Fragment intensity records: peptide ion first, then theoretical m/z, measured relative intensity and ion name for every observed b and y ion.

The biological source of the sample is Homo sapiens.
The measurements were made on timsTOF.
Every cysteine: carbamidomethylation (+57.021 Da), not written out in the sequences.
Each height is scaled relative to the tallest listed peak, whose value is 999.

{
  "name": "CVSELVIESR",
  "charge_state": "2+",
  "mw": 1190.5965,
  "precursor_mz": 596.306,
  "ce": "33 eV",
  "peaks": [[260.106,191,"b2"],[262.151,208,"y2"],[347.138,501,"b3"],[391.194,259,"y3"],[476.181,723,"b4"],[504.278,484,"y4"],[589.265,253,"b5"],[603.346,589,"y5"],[688.333,222,"b6"],[716.430,447,"y6"],[845.473,546,"y7"],[932.505,999,"y8"],[1031.573,208,"y9"]]
}

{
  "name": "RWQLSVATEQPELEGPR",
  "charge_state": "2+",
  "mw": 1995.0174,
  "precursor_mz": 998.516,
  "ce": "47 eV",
  "peaks": [[272.172,999,"y2"],[329.193,982,"y3"],[571.320,442,"y5"],[584.330,647,"b4"],[671.362,352,"b5"],[925.474,344,"y8"],[1054.516,197,"y9"],[1071.558,622,"b9"]]
}

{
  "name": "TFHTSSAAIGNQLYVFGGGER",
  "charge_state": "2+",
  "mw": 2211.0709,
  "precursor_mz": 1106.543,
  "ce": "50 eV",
  "peaks": [[386.182,612,"b3"],[475.226,524,"y5"],[574.262,637,"b5"],[622.294,712,"y6"],[661.294,425,"b6"],[721.363,475,"y7"],[732.331,624,"b7"],[803.368,799,"b8"],[884.426,624,"y8"],[916.452,125,"b9"],[973.474,737,"b10"],[1087.517,999,"b11"],[1239.612,112,"y11"],[1296.633,412,"y12"],[1409.717,524,"y13"],[1480.754,924,"y14"]]
}

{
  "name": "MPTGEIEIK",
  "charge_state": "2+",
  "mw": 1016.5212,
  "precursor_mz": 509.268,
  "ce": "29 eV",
  "peaks": [[229.101,207,"b2"],[502.324,282,"y4"],[516.212,214,"b5"],[629.296,434,"b6"],[688.388,737,"y6"],[789.435,999,"y7"],[886.488,696,"y8"]]
}

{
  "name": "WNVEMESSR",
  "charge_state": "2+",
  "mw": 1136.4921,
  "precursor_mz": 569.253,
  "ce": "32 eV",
  "peaks": [[301.130,314,"b2"],[400.198,307,"b3"],[478.226,418,"y4"],[609.266,999,"y5"],[738.309,756,"y6"],[837.377,478,"y7"],[951.420,239,"y8"]]
}

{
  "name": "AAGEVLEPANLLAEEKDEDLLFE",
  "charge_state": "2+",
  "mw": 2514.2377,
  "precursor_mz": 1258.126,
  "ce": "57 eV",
  "peaks": [[295.129,390,"y2"],[329.146,705,"b4"],[408.213,384,"y3"],[428.214,215,"b5"],[521.297,327,"y4"],[541.298,130,"b6"],[670.341,999,"b7"],[765.367,508,"y6"],[838.430,282,"b9"],[880.393,260,"y7"],[952.473,130,"b10"],[1008.488,141,"y8"],[1065.557,119,"b11"],[1137.531,288,"y9"],[1178.642,130,"b12"],[1337.611,192,"y11"]]
}

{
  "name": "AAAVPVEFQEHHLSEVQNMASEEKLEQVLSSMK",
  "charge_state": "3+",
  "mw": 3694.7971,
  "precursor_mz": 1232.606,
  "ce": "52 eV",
  "peaks": [[313.187,999,"b4"],[565.301,576,"y5"],[638.351,130,"b7"],[912.448,500,"y16++"],[921.471,543,"y8"],[976.477,532,"y17++"],[1034.555,358,"y9"],[1259.120,500,"y22++"],[1291.693,543,"y11"],[1692.316,825,"y29++"]]
}

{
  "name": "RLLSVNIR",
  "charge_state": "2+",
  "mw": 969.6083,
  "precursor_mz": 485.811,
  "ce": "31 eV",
  "peaks": [[288.203,999,"y2"],[402.246,274,"y3"],[569.377,963,"b5"],[588.346,571,"y5"],[683.420,500,"b6"],[701.430,654,"y6"],[796.504,369,"b7"],[814.515,309,"y7"]]
}

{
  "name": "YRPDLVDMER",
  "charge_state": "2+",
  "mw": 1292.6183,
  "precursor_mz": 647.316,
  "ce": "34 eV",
  "peaks": [[435.202,721,"y3"],[532.251,556,"b4"],[550.229,313,"y4"],[649.297,469,"y5"],[762.381,348,"y6"],[859.431,912,"b7"],[877.408,999,"y7"],[974.461,434,"y8"]]
}

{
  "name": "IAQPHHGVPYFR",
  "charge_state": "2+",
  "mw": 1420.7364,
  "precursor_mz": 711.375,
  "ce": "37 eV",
  "peaks": [[582.303,732,"y4"],[681.372,661,"y5"],[684.358,352,"b6"],[738.393,563,"y6"],[741.379,957,"b7"],[840.448,352,"b8"],[875.452,999,"y7"],[1109.564,295,"y9"]]
}

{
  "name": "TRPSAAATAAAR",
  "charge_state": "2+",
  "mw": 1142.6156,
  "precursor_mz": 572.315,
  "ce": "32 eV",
  "peaks": [[258.156,138,"b2"],[489.278,95,"y5"],[513.278,418,"b5"],[560.315,124,"y6"],[584.315,158,"b6"],[631.352,120,"y7"],[655.352,165,"b7"],[702.389,170,"y8"],[756.400,133,"b8"],[789.421,131,"y9"],[827.437,147,"b9"],[886.474,999,"y10"],[898.474,149,"b10"],[969.511,59,"b11"]]
}

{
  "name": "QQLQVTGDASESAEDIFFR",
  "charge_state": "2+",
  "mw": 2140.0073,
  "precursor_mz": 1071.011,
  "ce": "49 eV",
  "peaks": [[322.187,264,"y2"],[370.208,521,"b3"],[469.256,343,"y3"],[498.267,423,"b4"],[582.340,349,"y4"],[597.336,999,"b5"],[697.367,386,"y5"],[698.383,319,"b6"],[870.432,613,"b8"],[897.446,178,"y7"],[941.469,355,"b9"],[984.479,306,"y8"],[1157.543,123,"b11"],[1443.639,147,"y13"]]
}

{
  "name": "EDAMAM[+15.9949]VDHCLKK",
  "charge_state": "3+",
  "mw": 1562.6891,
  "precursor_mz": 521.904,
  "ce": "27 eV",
  "peaks": [[275.208,185,"y2"],[523.760,542,"y8++"],[548.323,390,"y4"],[559.278,999,"y9++"],[624.799,444,"y10++"],[660.317,551,"y11++"],[685.381,160,"y5"],[717.831,354,"y12++"],[800.408,173,"y6"],[899.477,255,"y7"],[1046.512,317,"y8"]]
}